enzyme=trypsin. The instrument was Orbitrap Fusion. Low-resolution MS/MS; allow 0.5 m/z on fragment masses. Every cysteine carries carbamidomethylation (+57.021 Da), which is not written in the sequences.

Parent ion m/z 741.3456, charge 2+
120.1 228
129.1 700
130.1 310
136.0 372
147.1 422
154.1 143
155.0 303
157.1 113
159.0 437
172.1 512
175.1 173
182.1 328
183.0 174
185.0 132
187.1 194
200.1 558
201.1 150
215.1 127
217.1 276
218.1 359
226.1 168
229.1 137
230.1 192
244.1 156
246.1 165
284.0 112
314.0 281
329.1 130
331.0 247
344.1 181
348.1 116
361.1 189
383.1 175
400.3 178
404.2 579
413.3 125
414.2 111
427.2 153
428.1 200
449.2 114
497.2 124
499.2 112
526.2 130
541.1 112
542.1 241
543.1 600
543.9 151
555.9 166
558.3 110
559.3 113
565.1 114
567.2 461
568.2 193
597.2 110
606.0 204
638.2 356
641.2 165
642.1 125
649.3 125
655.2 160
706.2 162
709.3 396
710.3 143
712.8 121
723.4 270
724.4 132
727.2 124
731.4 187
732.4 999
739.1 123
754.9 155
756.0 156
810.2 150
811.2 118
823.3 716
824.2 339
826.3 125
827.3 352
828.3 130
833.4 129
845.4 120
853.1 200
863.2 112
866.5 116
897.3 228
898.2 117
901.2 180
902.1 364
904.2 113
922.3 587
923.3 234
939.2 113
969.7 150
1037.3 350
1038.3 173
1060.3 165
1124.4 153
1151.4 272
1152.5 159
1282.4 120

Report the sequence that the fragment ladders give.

The uncharged mass of the precursor at m/z 741.3456 (2+) is 1480.677 Da.

The y ions, taken from the C-terminus, build up from water plus a proton (19.018):
y1 147.1: +128.1 = K/Q
y2 218.1: +71.0 = A
y3 404.2: +186.1 = W
y4 567.2: +163.0 = Y
y5 638.2: +71.0 = A
y6 709.3: +71.1 = A
y7 823.3: +114.0 = N
y8 922.3: +99.0 = V
y9 1037.3: +115.0 = D
y10 1151.4: +114.1 = N
y11 1282.4: +131.0 = M
The last y ion falls 199.3 short of MH+, which corresponds to a gap consistent with A + K/Q

The b series goes from the N-terminus, and its starting value is a proton (1.007):
b2 200.1: +199.1 = a gap consistent with A + K/Q
b3 331.0: +130.9 = M

These singly charged ions give only part of the sequence: [199.1 Da]MNDVNAAYWA(K/Q).

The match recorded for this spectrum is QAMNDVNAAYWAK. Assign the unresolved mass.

The gap of 199.1 is QA, calculated 199.096.
Peptide mass: 1480.677 Da (calculated).

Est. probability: 0.99
Assignments: 147.1: y1 | 218.1: y2 | 404.2: y3 | 567.2: y4 | 638.2: y5 | 709.3: y6 | 823.3: y7 | 922.3: y8 | 1037.3: y9 | 1151.4: y10 | 1282.4: y11 | 200.1: b2 | 331.0: b3 | 129.1: y1-H2O | 182.1: b2-H2O | 314.0: b3-NH3 | 427.2: b4-H2O | 428.1: b4-NH3 | 542.1: b5-H2O | 543.1: b5-NH3 | 641.2: b6-H2O | 826.3: b8-H2O | 897.3: b9-H2O | 1060.3: b10-H2O | 172.1: a2 | 732.4: p-H2O^2 | 136.0: imm(Y) | 159.0: imm(W) | 568.2: y4 iso1 | 710.3: y6 iso1 | 824.2: y7 iso1 | 898.2: b9-H2O iso1 | 923.3: y8 iso1 | 1038.3: y9 iso1 | 1152.5: y10 iso1